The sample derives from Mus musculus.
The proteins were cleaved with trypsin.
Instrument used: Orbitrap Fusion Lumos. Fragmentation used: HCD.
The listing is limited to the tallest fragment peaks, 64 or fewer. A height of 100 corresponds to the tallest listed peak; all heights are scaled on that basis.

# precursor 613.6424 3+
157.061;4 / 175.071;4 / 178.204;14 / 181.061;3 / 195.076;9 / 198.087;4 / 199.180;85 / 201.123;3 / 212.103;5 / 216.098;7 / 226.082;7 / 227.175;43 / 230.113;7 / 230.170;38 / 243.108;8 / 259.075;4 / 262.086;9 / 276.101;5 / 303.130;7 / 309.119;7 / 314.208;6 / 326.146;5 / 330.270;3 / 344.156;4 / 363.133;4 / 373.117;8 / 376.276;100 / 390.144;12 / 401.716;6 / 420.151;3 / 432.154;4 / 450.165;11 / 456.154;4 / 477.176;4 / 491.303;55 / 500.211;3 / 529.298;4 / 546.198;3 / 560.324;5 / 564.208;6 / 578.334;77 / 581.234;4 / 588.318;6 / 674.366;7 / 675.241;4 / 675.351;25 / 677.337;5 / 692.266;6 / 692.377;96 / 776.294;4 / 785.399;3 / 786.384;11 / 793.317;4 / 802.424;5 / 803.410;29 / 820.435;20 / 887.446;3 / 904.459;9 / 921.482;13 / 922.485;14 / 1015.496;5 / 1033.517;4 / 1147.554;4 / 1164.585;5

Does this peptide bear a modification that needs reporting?
The answer is yes: oxidation on M6 and a TMT 6/10/11-plex tag on K14.

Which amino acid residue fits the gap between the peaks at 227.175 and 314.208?
A residue mass of 87.032, that of serine (S), matches the observed gap of 87.033.

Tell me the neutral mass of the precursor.
Neutral mass: 1837.905 Da; formula: (m/z − 1.00728) × 3.

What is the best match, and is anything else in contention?
ILSSQM(ox)NQTQNSDK(tmt), probability 99%

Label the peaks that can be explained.
376.276 y1 | 692.377 y4 | 199.180 a2 | 578.334 y3 | 491.303 y2 | 227.175 b2 | 230.170 tag ion | 803.410 y5-NH3 | 675.351 y4-NH3 | 820.435 y5 | 922.485 y6+i | 921.482 y6 | 390.144 int. QM(ox)N | 450.165 int. SSQM(ox) | 262.086 int. M(ox)N | 904.459 y6-NH3 | 243.108 int. NQ | 230.113 int. QT | 674.366 y4-H2O | 303.130 int. SSQ | 216.098 int. SQ | 401.716 y5-H2O^2 | 314.208 b3 | 802.424 y5-H2O | 212.103 int. QT-H2O | 326.146 int. NQT-H2O | 560.324 y3-H2O | 276.101 int. QM(ox) | 363.133 int. SQM(ox) | 157.061 int. SS-H2O | 198.087 int. SQ-H2O | 529.298 b5 | 344.156 int. NQT | 175.071 int. SS | 477.176 int. SQM(ox)N | 201.123 int. LS